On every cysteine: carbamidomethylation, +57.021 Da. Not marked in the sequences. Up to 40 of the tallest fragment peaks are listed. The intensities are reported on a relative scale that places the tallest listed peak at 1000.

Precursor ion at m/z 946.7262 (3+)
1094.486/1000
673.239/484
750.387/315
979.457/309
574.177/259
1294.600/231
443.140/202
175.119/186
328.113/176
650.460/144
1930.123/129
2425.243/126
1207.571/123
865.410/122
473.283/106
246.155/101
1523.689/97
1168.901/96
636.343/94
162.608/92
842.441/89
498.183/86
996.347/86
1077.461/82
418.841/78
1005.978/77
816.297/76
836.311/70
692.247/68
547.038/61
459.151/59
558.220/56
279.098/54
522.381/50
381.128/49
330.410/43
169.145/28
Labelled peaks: 175.119 [y_1]; 246.155 [y_2]; 279.098 [int YD]; 328.113 [b_3]; 443.140 [b_4]; 459.151 [int PDDM]; 473.283 [y_4]; 558.220 [int PDDMV]; 574.177 [b_5]; 636.343 [y_5]; 673.239 [b_6]; 750.387 [y_6]; 836.311 [b_7]; 865.410 [y_7]; 979.457 [y_8]; 996.347 [b_8]; 1077.461 [y_9-NH3]; 1094.486 [y_9]; 1207.571 [y_10]; 1294.600 [y_11]; 1523.689 [y_13]
Plausible peptides:
* DPDDMVYCGVYDNSLDNDNYNLAR	very strong
Modified residues: only the fixed ones | Elemental formula: C118H172N32O46S2 | Calculated monoisotopic mass: 2837.1545 Da | Mass error: +0.8 ppm | Matched intensity: 77% | Bonds covered: 17 of 23 | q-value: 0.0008 | Observed mass: 2837.157 Da | Peptide ends: one end was not made by the enzyme | Order not shown by the fragments: D1-D3, G9-Y11, D12-N13, N21-L22

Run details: The sample was sourced from Carassius carassius. Experimental condition: material: brain; extract: phosphopeptides (TiO2 enrichment). The enzyme used for digestion was trypsin. The mass spectrometer was Q Exactive.